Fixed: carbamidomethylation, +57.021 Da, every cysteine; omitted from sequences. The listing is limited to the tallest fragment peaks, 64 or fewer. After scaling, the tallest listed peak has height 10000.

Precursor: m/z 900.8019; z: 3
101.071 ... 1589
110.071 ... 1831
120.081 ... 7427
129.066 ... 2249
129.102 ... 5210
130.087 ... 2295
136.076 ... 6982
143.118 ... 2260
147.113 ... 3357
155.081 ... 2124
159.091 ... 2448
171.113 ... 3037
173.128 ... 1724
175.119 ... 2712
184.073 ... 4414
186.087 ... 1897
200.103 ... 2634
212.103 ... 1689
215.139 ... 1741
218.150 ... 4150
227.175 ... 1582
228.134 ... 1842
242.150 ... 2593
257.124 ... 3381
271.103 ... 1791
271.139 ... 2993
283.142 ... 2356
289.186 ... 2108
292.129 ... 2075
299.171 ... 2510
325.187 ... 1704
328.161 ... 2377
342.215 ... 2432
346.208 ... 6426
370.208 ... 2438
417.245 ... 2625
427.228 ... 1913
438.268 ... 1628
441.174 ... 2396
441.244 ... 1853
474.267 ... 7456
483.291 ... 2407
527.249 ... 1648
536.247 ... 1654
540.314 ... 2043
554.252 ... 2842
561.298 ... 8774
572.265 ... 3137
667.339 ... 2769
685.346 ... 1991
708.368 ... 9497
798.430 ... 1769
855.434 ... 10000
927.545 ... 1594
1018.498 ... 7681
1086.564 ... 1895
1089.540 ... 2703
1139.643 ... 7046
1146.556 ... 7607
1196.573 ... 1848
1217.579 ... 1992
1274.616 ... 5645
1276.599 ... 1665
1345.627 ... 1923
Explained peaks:
- 147.113: y1 +K
- 218.150: y2 +A
- 289.186: y3 +A
- 346.208: y4 +G
- 417.245: y5 +A
- 474.267: y6 +G
- 561.298: y7 +S
- 708.368: y8 +F
- 855.434: y9 +F
- 1018.498: y10 +Y
- 1089.540: y11 +A
- 1146.556: y12 +G
- 1274.616: y14 +GA
- 129.102: y1-H2O
- 130.087: y1-NH3
- 184.073: b3-H2O
- 271.103: b4-H2O
- 572.265: b7-H2O
- 685.346: b8-H2O
- 798.430: b9-H2O
- 101.071: internal-GA-CO
- 129.066: internal-GA
- 143.118: internal-LG-CO
- 171.113: internal-LG
- 186.087: internal-GAG
- 200.103: internal-GAA
- 215.139: internal-TI
- 227.175: internal-IL
- 228.134: internal-AVG
- 242.150: internal-LGA
- 257.124: internal-AGAG
- 271.139: internal-GAAA
- 292.129: internal-GAY
- 299.171: internal-AAVG
- 120.081: F immonium
- 136.076: Y immonium
Interpretation: GGSSSTILLGAAAVGLAGAGAYFFSGAGAAK
Posterior probability: 99%
Modified residues: none
Molecular formula: C121H190N32O38
Calculated mass: 2699.3919 Da
Mass error: -3.0 ppm
Cleavages seen: 13 of 30
Taxon: Neurospora crassa
Measured neutral mass: 2699.384 Da
Order not fixed by the main ion series: G1-A17, G18-A19

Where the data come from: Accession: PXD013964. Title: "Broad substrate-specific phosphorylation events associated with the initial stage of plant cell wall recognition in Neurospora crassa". Species of origin: Neurospora crassa. The sample: strain: FGSC 2489; genotype: wild type; medium: Vogel's salts, pre-grown on 2% sucrose; treatment: glucomannodextrins; dose: 2 mM; time: 2 minute. Protease for the digest: trypsin. Source instrument: Q Exactive.